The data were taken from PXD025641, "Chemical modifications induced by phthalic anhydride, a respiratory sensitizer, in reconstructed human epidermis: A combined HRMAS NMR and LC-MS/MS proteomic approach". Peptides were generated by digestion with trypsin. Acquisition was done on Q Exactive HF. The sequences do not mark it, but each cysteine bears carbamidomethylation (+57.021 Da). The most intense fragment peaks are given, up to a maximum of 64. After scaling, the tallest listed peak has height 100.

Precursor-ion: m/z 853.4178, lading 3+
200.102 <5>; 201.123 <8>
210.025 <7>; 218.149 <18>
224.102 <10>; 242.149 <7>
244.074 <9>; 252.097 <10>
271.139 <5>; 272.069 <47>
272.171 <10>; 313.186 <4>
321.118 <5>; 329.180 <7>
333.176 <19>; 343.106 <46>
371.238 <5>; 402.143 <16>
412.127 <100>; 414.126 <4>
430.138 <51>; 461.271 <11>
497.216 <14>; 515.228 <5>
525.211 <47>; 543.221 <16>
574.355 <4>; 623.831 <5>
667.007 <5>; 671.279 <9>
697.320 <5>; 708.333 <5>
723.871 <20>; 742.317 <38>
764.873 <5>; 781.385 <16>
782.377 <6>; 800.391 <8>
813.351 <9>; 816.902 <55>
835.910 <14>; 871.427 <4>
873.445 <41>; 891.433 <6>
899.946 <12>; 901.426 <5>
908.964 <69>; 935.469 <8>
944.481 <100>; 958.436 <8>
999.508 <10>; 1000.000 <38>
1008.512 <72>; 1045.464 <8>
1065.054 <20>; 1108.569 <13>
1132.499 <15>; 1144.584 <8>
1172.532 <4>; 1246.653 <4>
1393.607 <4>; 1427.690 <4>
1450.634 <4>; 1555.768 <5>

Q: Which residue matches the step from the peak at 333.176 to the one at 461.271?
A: The step is 128.095; lysine (K) has residue mass 128.095 and matches it.

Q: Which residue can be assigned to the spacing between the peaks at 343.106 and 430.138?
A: Gap: 87.032 | Match: serine (S) | Residue mass: 87.032

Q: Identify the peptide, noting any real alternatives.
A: {"[Gln->pyro-Glu]-QCASLQAAIADAEQRGEMALKDAK": "99%"}

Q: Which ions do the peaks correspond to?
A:
y18++ 944.481
b4-H2O 412.127
y19++ 1008.512
y17++ 908.964
y15++ 816.902
b4 430.138
b2 272.069
b5-H2O 525.211
b3 343.106
y16++ 873.445
y19-NH3++ 1000.000
b7 742.317
y20++ 1065.054
y13++ 723.871
y3 333.176
y2 218.149
a4 402.143
b5 543.221
y14++ 781.385
y21++ 1108.569
y4 461.271
y19-H2O++ 999.508
b8 813.351
a2 244.074
b6 671.279
y18-H2O++ 935.469
y2-NH3 201.123
internal LQ 242.149
internal SLQ 329.180
internal QAA 271.139
a5 515.228
internal QA 200.102
y11++ 623.831
y5 574.355
internal LQA 313.186
y11 1246.653
Probable co-eluting peptide: GSLGGGFSSGGFSGGSFSR [z=2] - y7 697.320, y10 958.436, y11 1045.464, y12 1132.499, y15 1393.607, y16 1450.634